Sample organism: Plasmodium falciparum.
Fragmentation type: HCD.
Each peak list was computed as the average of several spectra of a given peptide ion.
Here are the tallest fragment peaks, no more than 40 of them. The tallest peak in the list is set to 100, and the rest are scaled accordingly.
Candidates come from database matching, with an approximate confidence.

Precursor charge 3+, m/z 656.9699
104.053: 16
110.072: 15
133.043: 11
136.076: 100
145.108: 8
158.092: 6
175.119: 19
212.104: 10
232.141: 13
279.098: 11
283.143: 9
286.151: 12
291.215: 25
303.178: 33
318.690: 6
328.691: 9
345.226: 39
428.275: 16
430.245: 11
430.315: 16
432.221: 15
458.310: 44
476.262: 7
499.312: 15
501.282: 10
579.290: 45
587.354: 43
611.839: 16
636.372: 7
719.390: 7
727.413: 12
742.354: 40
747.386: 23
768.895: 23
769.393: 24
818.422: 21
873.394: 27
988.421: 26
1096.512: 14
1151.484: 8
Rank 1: (+144.10)-SLIEC(+57.02)AYDMYFEQR - 0.99
Elemental formula: C84[13C]3H129N20[15N]O27S2
Calculated monoisotopic mass: 1967.8879 Da
Explained intensity: 74%
Bond coverage: 13 of 13
From protein: Cytoadherence-linked asexual protein 3.1 (CLAG3.1, O77310)
Protein positions: 773-786
Taxon: Plasmodium falciparum
Residues the ladder does not order: none
Peak labels: imm(M) (104.053) | imm(C(cam)) (133.043) | imm(Y) (136.076) | whole tag (145.108) | y1-NH3 (158.092) | y1 (175.119) | b1 (232.141) | internal YD (279.098) | y2-NH3 (286.151) | y2 (303.178) | b2 (345.226) | a3 (430.315) | y3 (432.221) | b3 (458.310) | y4 (579.290) | b4 (587.354) | a5 (719.390) | y5 (742.354) | b5 (747.386) | b6 (818.422) | y6 (873.394) | y7 (988.421) | b8 (1096.512) | y8 (1151.484)